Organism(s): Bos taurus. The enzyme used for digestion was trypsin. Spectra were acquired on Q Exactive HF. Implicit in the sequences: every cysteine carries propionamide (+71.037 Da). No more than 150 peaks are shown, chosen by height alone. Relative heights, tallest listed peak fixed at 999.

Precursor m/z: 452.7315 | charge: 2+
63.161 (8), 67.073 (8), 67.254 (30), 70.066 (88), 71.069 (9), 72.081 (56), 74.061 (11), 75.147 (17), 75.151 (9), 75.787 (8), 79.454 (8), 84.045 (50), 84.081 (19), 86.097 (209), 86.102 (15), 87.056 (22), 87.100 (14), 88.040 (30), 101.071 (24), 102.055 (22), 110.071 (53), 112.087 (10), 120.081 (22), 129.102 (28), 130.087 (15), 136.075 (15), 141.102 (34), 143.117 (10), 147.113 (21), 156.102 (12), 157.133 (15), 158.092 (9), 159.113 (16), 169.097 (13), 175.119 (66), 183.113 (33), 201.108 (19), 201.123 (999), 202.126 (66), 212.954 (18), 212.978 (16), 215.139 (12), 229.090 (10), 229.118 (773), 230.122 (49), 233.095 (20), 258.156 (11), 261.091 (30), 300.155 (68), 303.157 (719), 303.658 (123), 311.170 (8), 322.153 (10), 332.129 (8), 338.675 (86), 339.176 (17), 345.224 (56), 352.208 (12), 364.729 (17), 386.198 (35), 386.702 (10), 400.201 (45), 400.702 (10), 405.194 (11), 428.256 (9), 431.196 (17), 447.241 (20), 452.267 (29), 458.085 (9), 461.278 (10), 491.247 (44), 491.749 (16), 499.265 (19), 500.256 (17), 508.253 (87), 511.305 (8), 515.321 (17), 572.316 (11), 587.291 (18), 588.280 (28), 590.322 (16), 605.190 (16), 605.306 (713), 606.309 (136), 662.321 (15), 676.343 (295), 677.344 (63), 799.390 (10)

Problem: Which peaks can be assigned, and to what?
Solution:
| m/z | ion |
|---|---|
| 70.066 | P immonium |
| 71.069 | P immonium iso1 |
| 86.097 | L/I immonium |
| 87.100 | L/I immonium iso1 |
| 88.040 | a1 |
| 112.087 | R-NH3 immonium |
| 141.102 | internal AP-CO |
| 158.092 | y1-NH3 |
| 169.097 | internal AP |
| 175.119 | y1 |
| 201.123 | a2 |
| 202.126 | a2 iso1 |
| 229.118 | b2 |
| 230.122 | b2 iso1 |
| 233.095 | internal PM(diox)-CO |
| 261.091 | internal PM(diox) |
| 300.155 | b3 |
| 303.157 | y5^2+ |
| 303.658 | y5^2+ iso1 |
| 332.129 | internal APM(diox) |
| 338.675 | y6^2+ |
| 339.176 | y6^2+ iso1 |
| 345.224 | y3 |
| 431.196 | internal PM(diox)GI |
| 508.253 | y4 |
| 588.280 | y5-NH3 |
| 605.306 | y5 |
| 606.309 | y5 iso1 |
| 676.343 | y6 |
| 677.344 | y6 iso1 |

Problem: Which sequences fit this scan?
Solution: DLAPM(diox)GIR, probability 90%

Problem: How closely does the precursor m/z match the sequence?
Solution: Against the calculated m/z of 452.7315, the error is 0.0 ppm.

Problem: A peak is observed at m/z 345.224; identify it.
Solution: Identity of m/z 345.224: y3 - the last 3 residues (GIR), charge 1+.

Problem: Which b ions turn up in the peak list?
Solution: b2 and b3.